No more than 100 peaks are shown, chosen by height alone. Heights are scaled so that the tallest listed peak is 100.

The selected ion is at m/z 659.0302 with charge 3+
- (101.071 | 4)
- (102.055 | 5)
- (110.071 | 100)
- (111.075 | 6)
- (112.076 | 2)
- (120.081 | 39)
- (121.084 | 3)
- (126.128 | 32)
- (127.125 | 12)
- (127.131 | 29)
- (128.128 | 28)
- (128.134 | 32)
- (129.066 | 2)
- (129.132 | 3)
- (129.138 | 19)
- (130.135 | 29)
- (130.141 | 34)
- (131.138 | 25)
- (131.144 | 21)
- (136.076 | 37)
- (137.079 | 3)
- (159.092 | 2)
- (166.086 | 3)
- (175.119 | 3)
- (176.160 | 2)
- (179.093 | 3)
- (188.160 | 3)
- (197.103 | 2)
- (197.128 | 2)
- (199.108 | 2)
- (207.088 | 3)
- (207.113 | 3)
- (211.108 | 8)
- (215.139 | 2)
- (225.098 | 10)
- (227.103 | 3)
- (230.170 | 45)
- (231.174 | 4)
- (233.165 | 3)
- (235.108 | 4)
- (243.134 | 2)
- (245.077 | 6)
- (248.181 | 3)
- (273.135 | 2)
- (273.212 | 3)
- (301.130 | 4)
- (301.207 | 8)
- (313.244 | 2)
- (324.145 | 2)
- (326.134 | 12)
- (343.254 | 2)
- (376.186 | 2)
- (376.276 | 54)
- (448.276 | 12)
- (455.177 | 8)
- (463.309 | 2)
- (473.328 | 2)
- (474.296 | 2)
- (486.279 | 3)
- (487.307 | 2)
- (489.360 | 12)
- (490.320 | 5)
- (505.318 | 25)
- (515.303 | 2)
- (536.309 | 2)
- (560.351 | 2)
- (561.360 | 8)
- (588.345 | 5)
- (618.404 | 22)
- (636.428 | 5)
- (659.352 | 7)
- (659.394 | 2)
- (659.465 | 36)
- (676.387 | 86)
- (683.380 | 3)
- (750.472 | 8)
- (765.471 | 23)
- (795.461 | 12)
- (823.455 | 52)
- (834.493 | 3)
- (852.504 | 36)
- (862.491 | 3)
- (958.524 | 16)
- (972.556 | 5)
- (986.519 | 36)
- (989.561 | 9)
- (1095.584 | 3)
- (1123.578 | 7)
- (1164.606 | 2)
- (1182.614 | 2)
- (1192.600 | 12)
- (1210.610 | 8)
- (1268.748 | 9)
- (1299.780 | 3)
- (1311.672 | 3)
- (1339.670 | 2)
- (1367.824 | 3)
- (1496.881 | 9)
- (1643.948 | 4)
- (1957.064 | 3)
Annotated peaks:
mz,ion
110.071,H immonium
676.387,b4
376.276,y1
823.455,b5
230.170,intact tag
120.081,F immonium
136.076,Y immonium
852.504,y5
986.519,b6
130.141,reporter
128.134,reporter
126.128,reporter
130.135,reporter
127.131,reporter
128.128,reporter
505.318,y2
131.138,reporter
765.471,y4
618.404,y3
131.144,reporter
129.138,reporter
958.524,a6
448.276,b2
1192.600,b8-H2O
795.461,a5
127.125,reporter
225.098,internal HS
989.561,y6
561.360,b3
301.207,b1
1210.610,b8
1123.578,b7
111.075,H immonium 13C
102.055,E immonium
231.174,intact tag 13C
235.108,internal SF
301.130,internal YH
121.084,F immonium 13C
486.279,y6-H2O^2+
137.079,Y immonium 13C
207.113,internal SF-CO
273.212,a1
207.088,internal HS-H2O
129.132,reporter
834.493,y5-H2O
1095.584,a7
487.307,y2-H2O
1182.614,a8
1339.670,b9-H2O
197.103,internal HS-CO
215.139,internal LE-CO
273.135,internal YH-CO
243.134,internal LE
376.186,internal FLD
Candidate sequences:
#1 [TMT6plex]-AFLDFYHSFLEK[TMT6plex] (prob. 0.99)
Modified residues: a TMT 6/10/11-plex tag on the N-terminus and a TMT 6/10/11-plex tag on K12
Precursor error: +1.6 ppm
Bond coverage: 11 of 11
Protein's organism: Homo sapiens
Precursor neutral mass: 1974.069 Da

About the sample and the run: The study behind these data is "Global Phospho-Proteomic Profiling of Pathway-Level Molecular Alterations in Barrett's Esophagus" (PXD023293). Sample from Homo sapiens. Sample conditions: material: esophageal biopsy; multiplexed: Barrett's esophagus, paired adjacent normal and non-Barrett's control biopsies. The proteins were cleaved with trypsin. Run on Q Exactive HF-X. The peak lists were processed by MaxQuant, which moves fragments of known charge to their 1+ m/z.